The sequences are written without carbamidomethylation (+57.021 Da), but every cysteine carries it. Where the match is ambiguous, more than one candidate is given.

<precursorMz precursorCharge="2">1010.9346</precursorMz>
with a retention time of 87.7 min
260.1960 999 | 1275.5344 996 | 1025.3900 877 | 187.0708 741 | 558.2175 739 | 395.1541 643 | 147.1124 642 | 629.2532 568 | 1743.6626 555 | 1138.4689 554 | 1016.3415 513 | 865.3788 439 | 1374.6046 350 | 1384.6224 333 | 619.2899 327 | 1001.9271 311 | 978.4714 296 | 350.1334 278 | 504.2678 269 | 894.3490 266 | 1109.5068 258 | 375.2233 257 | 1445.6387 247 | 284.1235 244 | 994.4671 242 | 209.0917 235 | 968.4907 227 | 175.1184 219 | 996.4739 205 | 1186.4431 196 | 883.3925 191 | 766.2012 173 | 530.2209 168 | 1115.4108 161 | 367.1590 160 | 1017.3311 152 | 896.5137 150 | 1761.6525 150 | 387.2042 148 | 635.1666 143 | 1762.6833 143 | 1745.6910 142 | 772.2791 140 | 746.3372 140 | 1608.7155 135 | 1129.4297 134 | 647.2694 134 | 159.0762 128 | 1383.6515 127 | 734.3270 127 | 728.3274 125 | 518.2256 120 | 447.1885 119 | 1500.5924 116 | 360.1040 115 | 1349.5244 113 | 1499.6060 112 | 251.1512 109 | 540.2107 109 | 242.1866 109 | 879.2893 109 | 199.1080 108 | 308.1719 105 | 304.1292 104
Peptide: EPGEYAVHIMCDDEDIK, probability 99%
Precursor mass error: -0.4 ppm; Intensity explained: 76%; Cleavages seen: 14 of 16; Source protein: Filamin-B (FLNB, O75369); Observed mass: 2019.855 Da
Peak annotations:
y1 147.1124
y2 260.1960
y3 375.2233
y4 504.2678
y5 619.2899
y6 734.3270
y7 894.3490
y8 1025.3900
y9 1138.4689
y10 1275.5344
y11 1374.6046
y12 1445.6387
y13 1608.7155
b3 284.1235
b6 647.2694
b7 746.3372
b8 883.3925
b9 996.4739
b15 1761.6525
y2-H2O 242.1866
b2-H2O 209.0917
b4-H2O 395.1541
b5-H2O 558.2175
b6-H2O 629.2532
b7-H2O 728.3274
b8-H2O 865.3788
b9-H2O 978.4714
b10-H2O 1109.5068
b13-H2O 1499.6060
b15-H2O 1743.6626
a2 199.1080
p-H2O²⁺ 1001.9271
int. GE-CO 159.0762
int. GE 187.0708
int. HI 251.1512
int. AVH 308.1719
int. GEY 350.1334
int. DDE 360.1040
int. PGEY 447.1885
int. PGEYA 518.2256

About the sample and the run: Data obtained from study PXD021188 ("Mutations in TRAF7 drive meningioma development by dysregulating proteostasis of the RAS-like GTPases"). The specimen is from Homo sapiens. Conditions of this sample: material: primary meningeal cells; extract: tryptic digest, total proteome. Protein cleavage by trypsin. Spectra from Q Exactive HF.